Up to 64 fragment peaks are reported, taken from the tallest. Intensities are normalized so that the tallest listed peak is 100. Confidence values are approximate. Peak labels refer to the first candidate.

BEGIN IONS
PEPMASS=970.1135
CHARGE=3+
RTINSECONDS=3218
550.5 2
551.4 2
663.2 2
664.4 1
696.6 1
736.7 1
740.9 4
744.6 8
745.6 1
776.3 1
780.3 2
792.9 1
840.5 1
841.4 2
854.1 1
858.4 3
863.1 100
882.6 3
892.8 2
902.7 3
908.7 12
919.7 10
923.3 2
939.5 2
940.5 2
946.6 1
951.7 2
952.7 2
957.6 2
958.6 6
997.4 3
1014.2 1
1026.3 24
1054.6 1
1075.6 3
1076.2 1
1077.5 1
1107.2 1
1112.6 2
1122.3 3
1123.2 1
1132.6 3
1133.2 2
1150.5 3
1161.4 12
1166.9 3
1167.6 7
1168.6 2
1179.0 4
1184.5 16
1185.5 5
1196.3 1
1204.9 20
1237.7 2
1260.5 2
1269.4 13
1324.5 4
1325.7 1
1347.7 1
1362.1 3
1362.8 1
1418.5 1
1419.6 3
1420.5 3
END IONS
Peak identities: 740.9 = y12^2, 858.4 = b8, 863.1 = y14^2, 882.6 = y7, 908.7 = y23^3, 919.7 = y15^2, 957.6 = b9, 997.4 = y8, 1026.3 = y17^2, 1075.6 = y18^2, 1132.6 = y19^2, 1161.4 = y20^2, 1167.6 = b11-NH3, 1168.6 = b11-NH3 iso1, 1184.5 = b11, 1185.5 = b11 iso1, 1204.9 = y21^2, 1269.4 = y22^2, 1324.5 = y11, 1325.7 = y11 iso1, 1362.1 = y23^2
Best match: ANWESGNVVNIPFRPDDDGEWYTAR (prob. 99%)
Elemental formula: C129H182N36O42
Monoisotopic mass: 2907.3212 Da
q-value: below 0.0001
Measured neutral mass: 2907.319 Da
Residues the ladder does not order: A1-N2, P12-F13, P15-D17, G19-R25

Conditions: Sample from Verticillium longisporum. Sample conditions: strain: Vl43; material: culture supernatant (exoproteome); medium: simulated xylem medium; time: 4 days in test medium after 4 days pre-culture. Proteolysis: trypsin. Acquisition details: instrument LTQ Orbitrap Velos, fragmentation CID. Expect fragment mass errors of up to 0.5 m/z.